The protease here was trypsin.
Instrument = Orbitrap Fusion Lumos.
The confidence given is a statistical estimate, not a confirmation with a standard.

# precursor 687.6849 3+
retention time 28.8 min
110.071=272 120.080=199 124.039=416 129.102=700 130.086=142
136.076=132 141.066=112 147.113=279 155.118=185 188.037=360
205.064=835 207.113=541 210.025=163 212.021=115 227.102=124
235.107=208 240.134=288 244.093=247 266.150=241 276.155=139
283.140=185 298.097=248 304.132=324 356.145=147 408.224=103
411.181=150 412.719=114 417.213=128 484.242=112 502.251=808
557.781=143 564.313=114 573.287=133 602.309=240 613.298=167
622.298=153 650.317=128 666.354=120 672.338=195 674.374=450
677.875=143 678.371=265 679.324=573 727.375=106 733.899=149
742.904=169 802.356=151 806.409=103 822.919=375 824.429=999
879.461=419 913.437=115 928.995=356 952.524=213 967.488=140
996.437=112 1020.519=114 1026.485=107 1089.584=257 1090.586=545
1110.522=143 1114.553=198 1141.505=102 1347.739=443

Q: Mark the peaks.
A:
824.429  y6
205.064  b2
129.102  y1-H2O
674.374  y11++
1347.739  y11
879.461  y14++
822.919  y13++
928.995  y15++
304.132  b3
240.134  b3-CH4SO
147.113  y1
110.071  Imm-H
952.524  y7
120.080  Imm-F
283.140  int. PGQ
742.904  y12++
411.181  int. LC[+57.0215]H
130.086  y1-NH3
136.076  Imm-Y
417.213  b4
666.354  p-CH4SO+++
564.313  y4
412.719  y6++
996.437  b9
141.066  b2-CH4SO
727.375  y5
408.224  y3

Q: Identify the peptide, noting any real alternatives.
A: GM[+15.9949]VLC[+57.0215]HPGQIKPYK[+27.9949]NFK
Assignment confidence: 90%
Alternative assignments: none in contention

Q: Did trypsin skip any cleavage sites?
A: The peptide contains none.